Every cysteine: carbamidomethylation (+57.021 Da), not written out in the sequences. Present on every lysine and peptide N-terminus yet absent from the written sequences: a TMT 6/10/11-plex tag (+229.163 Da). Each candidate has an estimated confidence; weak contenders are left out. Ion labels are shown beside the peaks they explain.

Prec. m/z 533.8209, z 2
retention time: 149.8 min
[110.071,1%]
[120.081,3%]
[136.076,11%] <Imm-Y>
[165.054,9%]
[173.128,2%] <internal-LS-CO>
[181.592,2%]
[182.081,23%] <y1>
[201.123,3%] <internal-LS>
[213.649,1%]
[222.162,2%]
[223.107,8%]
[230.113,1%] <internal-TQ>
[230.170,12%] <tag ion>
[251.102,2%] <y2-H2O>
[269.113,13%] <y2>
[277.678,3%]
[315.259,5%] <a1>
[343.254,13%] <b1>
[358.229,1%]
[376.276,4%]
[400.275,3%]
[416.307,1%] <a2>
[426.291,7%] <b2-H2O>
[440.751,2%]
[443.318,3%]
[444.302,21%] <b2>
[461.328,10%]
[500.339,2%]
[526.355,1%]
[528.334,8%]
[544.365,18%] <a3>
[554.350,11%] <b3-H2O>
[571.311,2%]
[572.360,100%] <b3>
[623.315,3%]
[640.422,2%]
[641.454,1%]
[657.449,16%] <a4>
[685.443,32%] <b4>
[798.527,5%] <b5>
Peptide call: LTQILSY (confidence 0.99)
PTMs: only the fixed ones
Elemental formula: C47[13C]4H84N9[15N]O14
Calculated mass: 1065.6273 Da
Precursor mass error: -0.1 ppm
Bond coverage: 6 of 6
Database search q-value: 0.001
Cleavage: one end was not made by the enzyme

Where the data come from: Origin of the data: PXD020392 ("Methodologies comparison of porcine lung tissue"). Sample from Sus scrofa domesticus. Recorded for this sample: material: lung tissue; tmt mix: control and hydrogen sulfide inhalation lung samples; fraction: fraction 4. Enzyme: trypsin. Instrument: Orbitrap Fusion Lumos (fragmentation by HCD).